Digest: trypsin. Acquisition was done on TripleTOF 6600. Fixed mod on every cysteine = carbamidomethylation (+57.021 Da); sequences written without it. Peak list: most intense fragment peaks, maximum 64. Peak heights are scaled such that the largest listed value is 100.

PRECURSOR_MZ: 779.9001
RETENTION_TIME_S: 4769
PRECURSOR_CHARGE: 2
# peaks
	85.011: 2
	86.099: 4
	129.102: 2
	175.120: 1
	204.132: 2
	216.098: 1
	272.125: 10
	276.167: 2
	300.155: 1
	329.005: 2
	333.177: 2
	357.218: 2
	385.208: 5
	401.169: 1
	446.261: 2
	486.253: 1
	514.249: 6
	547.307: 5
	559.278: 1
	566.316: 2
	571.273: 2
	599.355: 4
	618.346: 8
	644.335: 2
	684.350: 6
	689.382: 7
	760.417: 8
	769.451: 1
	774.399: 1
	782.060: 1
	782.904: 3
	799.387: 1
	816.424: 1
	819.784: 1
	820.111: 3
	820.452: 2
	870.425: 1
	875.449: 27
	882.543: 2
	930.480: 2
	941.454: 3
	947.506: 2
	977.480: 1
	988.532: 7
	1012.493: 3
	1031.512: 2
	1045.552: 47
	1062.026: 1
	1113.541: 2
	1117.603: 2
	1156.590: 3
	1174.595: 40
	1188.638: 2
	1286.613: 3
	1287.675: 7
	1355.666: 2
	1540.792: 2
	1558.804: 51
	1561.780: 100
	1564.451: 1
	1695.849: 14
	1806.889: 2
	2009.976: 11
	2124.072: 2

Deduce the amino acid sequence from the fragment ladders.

Precursor m/z 779.9001, charge 2+, neutral mass 1557.786 Da.

y ions read from the C-terminal end; the starting point is water plus a proton (19.018):
y2 204.132: +185.114 = a mass that would fit G + K
y3 333.177: +129.045 = E
y4 446.261: +113.084 = L/I
y5 547.307: +101.046 = T
y6 618.346: +71.039 = A
y7 689.382: +71.036 = A
y8 760.417: +71.035 = A
y9 875.449: +115.032 = D
y10 988.532: +113.083 = L/I
y11 1045.552: +57.020 = G
y12 1174.595: +129.043 = E
y13 1287.675: +113.080 = L/I
Last y ion to whole peptide (MH+): 271.12 = a mass that would fit D + R

b-ion series, N-terminus onward, starting at 1.007 (a proton):
b 272.125: +271.118 = a mass that would fit D + R
b 385.208: +113.083 = L/I
b 514.249: +129.041 = E
b 571.273: +57.024 = G
b 684.350: +113.077 = L/I
b 799.387: +115.037 = D
b 870.425: +71.038 = A
b 941.454: +71.029 = A
b 1012.493: +71.039 = A
b 1113.541: +101.048 = T
b 1355.666: +242.125 = a mass that would fit E + L/I, or K + N
Mass difference, last b ion to MH+ minus H2O: 185.12 = a mass that would fit G + K

Partial sequence: {271.118}LEGLDAAATLE{185.114}. L = Leu or Ile.

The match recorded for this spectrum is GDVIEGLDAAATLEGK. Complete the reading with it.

GDV accounts for the 271.118 gap (calc. 271.117).
GK accounts for the 185.114 gap (calc. 185.116).
The peptide's calculated mass is 1557.789 Da.

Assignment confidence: firm
Annotated peaks: 1558.804 -> precursor, 1045.552 -> y11, 1174.595 -> y12, 875.449 -> y9, 272.125 -> b3, 760.417 -> y8, 618.346 -> y6, 689.382 -> y7, 1287.675 -> y13, 988.532 -> y10, 514.249 -> b5, 684.350 -> b7, 547.307 -> y5, 385.208 -> b4, 86.099 -> Imm-L/I, 941.454 -> b10, 1012.493 -> b11, 1156.590 -> y12-18, 129.102 -> y1-18, 446.261 -> y4, 644.335 -> y13^2, 571.273 -> b6, 1355.666 -> b14, 204.132 -> y2, 333.177 -> y3, 1113.541 -> b12, 870.425 -> b9, 799.387 -> b8, 486.253 -> y10-17^2, 300.155 -> IEG internal
Probable co-eluting peptide: NTLWQPGTDHAGIATQMLVER [z=3] - 175.120 -> y1, 216.098 -> b2, 1117.603 -> y10, 1188.638 -> y11, 1695.849 -> y16, 2009.976 -> y18